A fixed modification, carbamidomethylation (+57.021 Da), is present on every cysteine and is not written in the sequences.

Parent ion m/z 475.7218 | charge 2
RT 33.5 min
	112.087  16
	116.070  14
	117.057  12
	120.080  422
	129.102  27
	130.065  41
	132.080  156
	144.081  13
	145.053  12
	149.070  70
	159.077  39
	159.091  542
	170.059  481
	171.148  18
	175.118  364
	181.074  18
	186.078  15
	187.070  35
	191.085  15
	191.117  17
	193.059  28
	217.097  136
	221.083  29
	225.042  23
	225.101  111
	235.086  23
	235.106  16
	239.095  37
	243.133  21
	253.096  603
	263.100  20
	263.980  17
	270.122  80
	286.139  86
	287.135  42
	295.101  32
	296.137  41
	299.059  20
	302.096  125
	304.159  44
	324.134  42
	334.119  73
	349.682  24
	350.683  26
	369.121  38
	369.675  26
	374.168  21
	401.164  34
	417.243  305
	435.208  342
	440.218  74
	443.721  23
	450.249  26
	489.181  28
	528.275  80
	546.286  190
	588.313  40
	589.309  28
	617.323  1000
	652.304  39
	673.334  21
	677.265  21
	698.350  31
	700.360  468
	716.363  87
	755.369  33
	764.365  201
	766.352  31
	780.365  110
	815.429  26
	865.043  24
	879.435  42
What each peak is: {"175.118": "y1 +R", "304.159": "y2 +E", "417.243": "y3 +I", "546.286": "y4 +E", "617.323": "y5 +A", "764.365": "y6 +M(+15.99)", "334.119": "b2 +WM(+15.99)", "287.135": "y2-NH3", "528.275": "y4-H2O", "700.360": "y6-CH4SO", "374.168": "y6-NH3²⁺", "270.122": "b2-CH4SO", "443.721": "prec-CH4SO²⁺", "112.087": "R-NH3 immonium", "159.091": "W immonium"}
Leading candidate: WM(+15.99)AEIER - 99%
Modifications: oxidation on M2; Molecular formula: C41H63N11O13S; Explained intensity: 46%; Backbone bonds with an ion: 6 of 6; Protein's organism: Homo sapiens

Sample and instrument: Species sampled: Homo sapiens. Enzymatic digestion was performed using trypsin. Frag. method: HCD.